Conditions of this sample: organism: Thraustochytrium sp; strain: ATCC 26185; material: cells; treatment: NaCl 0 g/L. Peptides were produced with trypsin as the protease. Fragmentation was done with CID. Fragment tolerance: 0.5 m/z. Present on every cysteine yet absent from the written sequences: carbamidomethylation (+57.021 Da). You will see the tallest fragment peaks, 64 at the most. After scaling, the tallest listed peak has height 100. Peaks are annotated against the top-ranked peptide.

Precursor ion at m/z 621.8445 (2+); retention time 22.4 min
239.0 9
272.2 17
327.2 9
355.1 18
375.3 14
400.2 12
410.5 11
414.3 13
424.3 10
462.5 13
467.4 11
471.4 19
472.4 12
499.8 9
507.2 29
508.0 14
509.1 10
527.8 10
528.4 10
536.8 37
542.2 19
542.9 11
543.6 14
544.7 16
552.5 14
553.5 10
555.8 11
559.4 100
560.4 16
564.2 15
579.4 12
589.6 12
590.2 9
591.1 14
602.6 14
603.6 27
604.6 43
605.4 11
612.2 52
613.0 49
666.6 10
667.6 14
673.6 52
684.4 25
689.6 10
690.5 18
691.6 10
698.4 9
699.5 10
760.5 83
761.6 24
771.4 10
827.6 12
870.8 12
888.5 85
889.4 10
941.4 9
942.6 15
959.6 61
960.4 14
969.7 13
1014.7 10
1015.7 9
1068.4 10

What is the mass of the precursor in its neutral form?
1241.674 Da, obtained as 2 × (m/z − 1.00728).

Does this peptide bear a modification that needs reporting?
The answer is no.

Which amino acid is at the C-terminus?
Arginine, R.

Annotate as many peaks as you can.
- y3 +SLR, 375.3
- y4 +S, 462.5
- y5 +P, 559.4
- y6 +N, 673.6
- y7 +S, 760.5
- y8 +Q, 888.5
- y9 +A, 959.6
- y10++ +L, 536.8
- b7, 684.4
- a4, 327.2
- precursor-H2O++, 613.0
- y5 isotope, 560.4
- y7 isotope, 761.6
- y8 isotope, 889.4
- y9 isotope, 960.4

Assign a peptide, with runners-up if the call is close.
VALAQSNPSSLR (99%)